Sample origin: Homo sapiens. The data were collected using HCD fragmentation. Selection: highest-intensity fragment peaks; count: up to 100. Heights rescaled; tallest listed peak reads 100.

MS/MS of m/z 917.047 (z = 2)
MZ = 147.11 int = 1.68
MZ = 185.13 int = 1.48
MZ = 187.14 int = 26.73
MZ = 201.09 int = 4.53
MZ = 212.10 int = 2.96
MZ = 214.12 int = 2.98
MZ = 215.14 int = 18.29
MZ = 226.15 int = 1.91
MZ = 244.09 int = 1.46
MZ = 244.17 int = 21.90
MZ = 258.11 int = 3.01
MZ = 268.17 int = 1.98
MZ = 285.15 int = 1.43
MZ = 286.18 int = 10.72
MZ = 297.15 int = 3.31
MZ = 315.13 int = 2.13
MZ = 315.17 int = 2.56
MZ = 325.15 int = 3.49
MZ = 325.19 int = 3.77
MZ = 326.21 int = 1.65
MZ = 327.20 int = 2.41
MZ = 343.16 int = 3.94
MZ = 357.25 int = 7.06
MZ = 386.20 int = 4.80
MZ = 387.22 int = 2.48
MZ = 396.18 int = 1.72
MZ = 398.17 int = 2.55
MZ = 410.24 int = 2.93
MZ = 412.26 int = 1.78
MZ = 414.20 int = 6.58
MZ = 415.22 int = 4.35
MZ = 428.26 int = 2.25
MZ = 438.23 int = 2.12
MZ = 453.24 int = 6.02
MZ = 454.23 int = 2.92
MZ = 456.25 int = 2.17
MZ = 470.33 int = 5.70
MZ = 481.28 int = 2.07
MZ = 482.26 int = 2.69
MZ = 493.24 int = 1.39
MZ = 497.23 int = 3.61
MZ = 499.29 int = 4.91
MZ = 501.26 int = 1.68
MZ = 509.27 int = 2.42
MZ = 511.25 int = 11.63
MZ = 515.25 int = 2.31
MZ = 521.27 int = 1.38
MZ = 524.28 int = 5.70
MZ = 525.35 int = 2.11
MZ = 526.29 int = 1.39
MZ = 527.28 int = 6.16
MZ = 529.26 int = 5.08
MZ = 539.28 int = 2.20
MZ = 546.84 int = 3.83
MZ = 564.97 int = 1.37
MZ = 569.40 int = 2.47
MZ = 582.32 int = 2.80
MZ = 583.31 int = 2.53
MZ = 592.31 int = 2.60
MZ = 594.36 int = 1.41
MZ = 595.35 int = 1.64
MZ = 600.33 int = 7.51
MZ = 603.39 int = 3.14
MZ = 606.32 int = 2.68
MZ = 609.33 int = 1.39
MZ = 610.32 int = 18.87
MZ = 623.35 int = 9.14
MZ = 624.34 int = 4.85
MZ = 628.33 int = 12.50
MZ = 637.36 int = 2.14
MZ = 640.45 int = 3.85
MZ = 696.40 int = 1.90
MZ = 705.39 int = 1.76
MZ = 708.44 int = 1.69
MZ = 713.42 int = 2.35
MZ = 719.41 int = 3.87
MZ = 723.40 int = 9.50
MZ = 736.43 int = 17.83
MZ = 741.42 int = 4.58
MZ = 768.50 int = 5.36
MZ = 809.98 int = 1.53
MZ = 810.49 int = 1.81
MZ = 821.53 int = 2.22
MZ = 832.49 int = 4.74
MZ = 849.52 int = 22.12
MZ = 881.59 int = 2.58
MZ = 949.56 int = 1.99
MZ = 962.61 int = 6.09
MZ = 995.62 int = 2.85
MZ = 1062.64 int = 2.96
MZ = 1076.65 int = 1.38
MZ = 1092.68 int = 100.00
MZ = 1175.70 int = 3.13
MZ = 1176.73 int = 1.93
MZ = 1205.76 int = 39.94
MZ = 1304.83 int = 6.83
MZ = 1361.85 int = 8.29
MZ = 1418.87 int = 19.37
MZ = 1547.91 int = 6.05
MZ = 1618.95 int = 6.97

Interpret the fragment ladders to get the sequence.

The precursor m/z of 917.047 at charge 2+ translates to a neutral mass of 1832.079 Da.

Reading the y ions from the C-terminus, with water plus a proton (19.018) as the start:
y1 147.11: +128.09 = K
y2 244.17: +97.06 = P
y3 357.25: +113.08 = L/I
y4 470.33: +113.08 = L/I
y5 569.40: +99.07 = V
y6 640.45: +71.05 = A
y7 768.50: +128.05 = Q
y8 881.59: +113.09 = L/I
y9 995.62: +114.03 = N
y10 1092.68: +97.06 = P
y11 1205.76: +113.08 = L/I
y12 1304.83: +99.07 = V
y13 1361.85: +57.02 = G
y14 1418.87: +57.02 = G
y15 1547.91: +129.04 = tentatively E
y16 1618.95: +71.04 = A
From the last y ion to the intact peptide (MH+): 214.14 = a gap that could be L/I + T

b series, reading in from the N-terminus, initial value a proton (1.007):
b2 215.14: +214.13 = a gap that could be L/I + T
b3 286.18: +71.04 = A
b4 415.22: +129.04 = tentatively E
b? 529.26: +114.04 = tentatively N, or G + G
b? 628.33: +99.07 = V
b? 741.42: +113.09 = L/I

That gives [gap 214.13]A[gap 129.04]GGVLPNLQAVLLPK; these steps do not settle the rest. L stands for leucine or isoleucine, which have the same mass.

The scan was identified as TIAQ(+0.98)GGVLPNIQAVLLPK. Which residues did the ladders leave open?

The gap of 214.13 is TI, calculated 214.132.
The gap of 129.04 is Q(+0.98), calculated 129.043.
The whole peptide comes to 1832.077 Da, against 1832.079 measured.

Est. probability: 0.99
Fragment assignments:
m/z 147.11: y1
m/z 185.13: internal IA
m/z 187.14: a2
m/z 201.09: internal AQ(+0.98)
m/z 212.10: internal PN
m/z 214.12: internal GGV
m/z 215.14: b2
m/z 226.15: y2-H2O
m/z 244.09: internal Q(+0.98)GG
m/z 244.17: y2
m/z 258.11: internal AQ(+0.98)G
m/z 268.17: b3-H2O
m/z 286.18: b3
m/z 315.13: internal AQ(+0.98)GG
m/z 325.19: internal LPN
m/z 327.20: internal GGVL
m/z 343.16: internal Q(+0.98)GGV
m/z 357.25: y3
m/z 387.22: a4
m/z 415.22: b4
m/z 453.24: internal PNIQ
m/z 454.23: b5-H2O
m/z 470.33: y4
m/z 501.26: a6
m/z 511.25: b6-H2O
m/z 524.28: internal PNIQA
m/z 529.26: b6
m/z 546.84: y10²⁺
m/z 569.40: y5
m/z 600.33: a7
m/z 603.39: y11²⁺
m/z 610.32: b7-H2O
m/z 623.35: internal PNIQAV
m/z 628.33: b7
m/z 640.45: y6
m/z 713.42: a8
m/z 723.40: b8-H2O
m/z 741.42: b8
m/z 768.50: y7
m/z 809.98: y16²⁺
m/z 810.49: y16²⁺ M+1
m/z 881.59: y8
m/z 995.62: y9
m/z 1092.68: y10
m/z 1205.76: y11
m/z 1304.83: y12
m/z 1361.85: y13
m/z 1418.87: y14
m/z 1547.91: y15
m/z 1618.95: y16